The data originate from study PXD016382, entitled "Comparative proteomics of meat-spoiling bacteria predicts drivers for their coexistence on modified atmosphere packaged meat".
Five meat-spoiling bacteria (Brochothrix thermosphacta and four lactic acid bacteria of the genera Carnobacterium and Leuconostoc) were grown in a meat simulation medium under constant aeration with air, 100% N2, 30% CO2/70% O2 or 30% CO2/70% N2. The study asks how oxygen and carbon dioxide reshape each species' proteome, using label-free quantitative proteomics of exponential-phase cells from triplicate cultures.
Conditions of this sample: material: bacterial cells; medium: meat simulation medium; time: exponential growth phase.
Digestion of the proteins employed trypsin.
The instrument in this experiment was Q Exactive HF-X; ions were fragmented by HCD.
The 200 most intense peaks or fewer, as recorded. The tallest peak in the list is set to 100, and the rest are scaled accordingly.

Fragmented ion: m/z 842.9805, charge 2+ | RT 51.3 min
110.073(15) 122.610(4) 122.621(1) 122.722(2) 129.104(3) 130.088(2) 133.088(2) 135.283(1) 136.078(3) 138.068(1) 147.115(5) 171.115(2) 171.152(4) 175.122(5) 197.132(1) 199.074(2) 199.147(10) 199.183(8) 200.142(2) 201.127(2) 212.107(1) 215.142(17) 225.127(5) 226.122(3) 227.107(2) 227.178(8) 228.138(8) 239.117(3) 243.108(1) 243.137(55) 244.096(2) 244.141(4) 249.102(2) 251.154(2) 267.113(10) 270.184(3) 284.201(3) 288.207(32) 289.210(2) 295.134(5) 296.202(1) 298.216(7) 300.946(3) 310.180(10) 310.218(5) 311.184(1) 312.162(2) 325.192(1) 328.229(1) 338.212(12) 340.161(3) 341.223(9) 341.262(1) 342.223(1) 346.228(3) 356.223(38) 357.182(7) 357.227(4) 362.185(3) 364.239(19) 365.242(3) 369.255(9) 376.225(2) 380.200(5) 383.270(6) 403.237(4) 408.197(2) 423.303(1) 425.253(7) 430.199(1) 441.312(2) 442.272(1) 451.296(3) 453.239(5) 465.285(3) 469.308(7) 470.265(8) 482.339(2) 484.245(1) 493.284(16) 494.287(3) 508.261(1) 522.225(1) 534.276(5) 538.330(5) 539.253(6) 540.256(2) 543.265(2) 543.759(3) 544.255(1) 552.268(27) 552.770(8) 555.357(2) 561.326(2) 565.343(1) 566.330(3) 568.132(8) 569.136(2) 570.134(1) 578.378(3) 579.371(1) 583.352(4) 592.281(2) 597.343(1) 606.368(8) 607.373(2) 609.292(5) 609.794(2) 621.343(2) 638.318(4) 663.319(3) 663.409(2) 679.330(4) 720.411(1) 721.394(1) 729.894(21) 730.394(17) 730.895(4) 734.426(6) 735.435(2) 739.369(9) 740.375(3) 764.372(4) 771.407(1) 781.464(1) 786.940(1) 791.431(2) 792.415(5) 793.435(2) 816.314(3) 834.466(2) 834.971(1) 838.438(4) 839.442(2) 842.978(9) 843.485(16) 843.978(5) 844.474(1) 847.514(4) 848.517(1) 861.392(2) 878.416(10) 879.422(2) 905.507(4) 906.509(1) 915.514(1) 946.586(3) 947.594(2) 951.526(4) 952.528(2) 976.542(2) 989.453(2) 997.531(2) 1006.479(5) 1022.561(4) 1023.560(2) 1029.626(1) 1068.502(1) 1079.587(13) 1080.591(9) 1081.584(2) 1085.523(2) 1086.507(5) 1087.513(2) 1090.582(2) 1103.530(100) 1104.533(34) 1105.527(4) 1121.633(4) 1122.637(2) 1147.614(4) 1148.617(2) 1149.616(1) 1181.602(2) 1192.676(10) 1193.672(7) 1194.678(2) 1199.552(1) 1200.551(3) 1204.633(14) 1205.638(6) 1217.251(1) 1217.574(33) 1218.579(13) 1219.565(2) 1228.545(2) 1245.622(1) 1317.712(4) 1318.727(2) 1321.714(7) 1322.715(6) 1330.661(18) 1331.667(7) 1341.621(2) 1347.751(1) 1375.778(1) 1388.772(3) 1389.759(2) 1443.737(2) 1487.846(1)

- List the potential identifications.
  LLHELGALVTVNDYK (99%)

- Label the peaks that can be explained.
  110.073 Imm-H
129.104 y1-H2O
130.088 y1-NH3
136.078 Imm-Y
147.115 y1
199.183 a2
227.178 b2
284.201 internal ALV
310.180 y2
311.184 y2 iso1
341.223 internal GALV
342.223 internal GALV iso1
346.228 b3-H2O
362.185 internal LHE-H2O
364.239 b3
365.242 b3 iso1
380.200 internal LHE
430.199 internal TVND
465.285 a4
493.284 b4
494.287 b4 iso1
522.225 y4-NH3
539.253 y4
540.256 y4 iso1
578.378 a5
606.368 b5
607.373 b5 iso1
638.318 y5
729.894 y13++
730.394 y13++ iso1
730.895 y13++ iso2
734.426 b7
735.435 b7 iso1
739.369 y6
740.375 y6 iso1
834.466 precursor-NH3++
834.971 precursor-NH3++ iso1
838.438 y7
839.442 y7 iso1
842.978 precursor++
843.485 precursor++ iso1
847.514 b8
848.517 b8 iso1
946.586 b9
947.594 b9 iso1
951.526 y8
952.528 y8 iso1
1022.561 y9
1029.626 b10-H2O
1079.587 y10
1080.591 y10 iso1
1192.676 y11
1193.672 y11 iso1
1194.678 y11 iso2
1321.714 y12
1322.715 y12 iso1
1375.778 b13
Probable co-eluting peptide: ELILNPQNTEMDIR (2+), giving y1 175.122, b2 243.137, y2 288.207, b3 356.223, y3 403.237, b4 469.308, y4 534.276, b5 583.352, y5 663.319, y6 764.372, y7 878.416, y8 1006.479, b9 1023.560, y9 1103.530, y10 1217.574, y11 1330.661, y12 1443.737